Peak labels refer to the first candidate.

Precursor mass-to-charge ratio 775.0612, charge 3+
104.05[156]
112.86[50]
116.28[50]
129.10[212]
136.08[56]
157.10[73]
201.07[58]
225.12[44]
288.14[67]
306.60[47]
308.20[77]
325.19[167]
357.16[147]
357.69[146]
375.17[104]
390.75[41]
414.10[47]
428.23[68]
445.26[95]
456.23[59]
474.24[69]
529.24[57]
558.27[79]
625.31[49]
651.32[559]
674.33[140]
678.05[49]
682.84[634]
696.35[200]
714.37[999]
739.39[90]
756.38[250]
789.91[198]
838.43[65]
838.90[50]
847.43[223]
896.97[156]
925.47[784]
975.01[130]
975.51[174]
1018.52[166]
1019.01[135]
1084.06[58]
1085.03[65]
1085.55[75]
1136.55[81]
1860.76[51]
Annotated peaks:
445.26	y3
714.37	y6
357.69	y6 2+
529.24	y9 2+
682.84	y12 2+
739.39	y13 2+
789.91	y14 2+
847.43	y15 2+
925.47	y17 2+
975.01	y18 2+
1018.52	y19 2+
157.10	b2
288.14	b3
375.17	b4
474.24	b5
428.23	y3-NH3
696.35	y6-H2O
625.31	y11-H2O 2+
674.33	y12-NH3 2+
838.43	y15-H2O 2+
838.90	y15-NH3 2+
357.16	b4-H2O
456.23	b5-H2O
129.10	a2
308.20	LPP internal
651.32	PPLPMD internal
104.05	imm M
975.51	y18 2+ iso1
Plausible peptides:
#1 GVMSVGVDTLPPLPMDPGDRNR, very high
Modifications: none
Formula: C98H163N29O32S2
Calculated mass: 2322.1460 Da
Precursor error: +6.8 ppm
Intensity explained: 79%
Protein match: Glutamine synthetase type III (C3Y92_15645, A0A4P6HNE3)
Residues the ladder does not order: G1-V2, G6-V7, P11-L13, P14-D16, P17-D19, R20-R22

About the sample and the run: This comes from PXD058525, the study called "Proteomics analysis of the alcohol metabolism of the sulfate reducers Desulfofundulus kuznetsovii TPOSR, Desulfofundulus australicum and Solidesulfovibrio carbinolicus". Mid-exponential cells pelleted, sonicated, reduced (DTT), urea-denatured, acrylamide-alkylated, protein aggregation capture on magnetic beads, on-bead trypsin digestion, C8 cleanup; label-free nLC-MS/MS on Orbitrap Exploris 480. Recorded for this sample: material: cells; genotype: wild type; treatment: electron donor: methanol; dose: 20 mM; medium: sulfate basal medium with cobalt and vitamin B12; time: mid-exponential phase. Protease for the digest: trypsin. The instrument was Orbitrap Exploris 480, and the fragmentation method was HCD.